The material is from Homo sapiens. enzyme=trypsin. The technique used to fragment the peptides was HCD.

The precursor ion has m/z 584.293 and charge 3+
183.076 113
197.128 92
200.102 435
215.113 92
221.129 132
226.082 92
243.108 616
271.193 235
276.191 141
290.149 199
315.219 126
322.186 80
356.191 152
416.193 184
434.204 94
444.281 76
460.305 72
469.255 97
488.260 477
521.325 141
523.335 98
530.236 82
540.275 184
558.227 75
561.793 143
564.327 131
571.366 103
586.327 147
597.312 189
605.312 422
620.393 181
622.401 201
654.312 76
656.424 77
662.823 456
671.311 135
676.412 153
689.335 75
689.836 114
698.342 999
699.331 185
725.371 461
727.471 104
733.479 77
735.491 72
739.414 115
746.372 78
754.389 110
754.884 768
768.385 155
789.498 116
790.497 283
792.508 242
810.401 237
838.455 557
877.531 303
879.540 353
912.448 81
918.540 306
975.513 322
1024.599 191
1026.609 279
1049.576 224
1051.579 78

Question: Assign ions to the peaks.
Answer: y2 at 322.186 | y3 at 469.255 | y4 at 597.312 | y5 at 725.371 | y6 at 838.455 | y7 at 975.513 | y7^2 at 488.260 | y8^2 at 561.793 | y9^2 at 605.312 | y10^2 at 662.823 | y11^2 at 698.342 | y12^2 at 754.884 | b2 at 243.108 | b3 at 356.191 | y10-17^2 at 654.312 | y11-18^2 at 689.335 | y12-17^2 at 746.372 | y13-17^2 at 810.401 | b2-17 at 226.082 | a2 at 215.113 | y11-18^2 M+1 at 689.836

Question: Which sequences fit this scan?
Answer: (carb)-AQLADSFHLQQFFR
Confidence: very high, 99%

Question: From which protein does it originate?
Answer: Spectrin alpha chain, non-erythrocytic 1 (SPTAN1, Q13813), residues 567 to 580.

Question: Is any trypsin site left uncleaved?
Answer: The peptide contains none.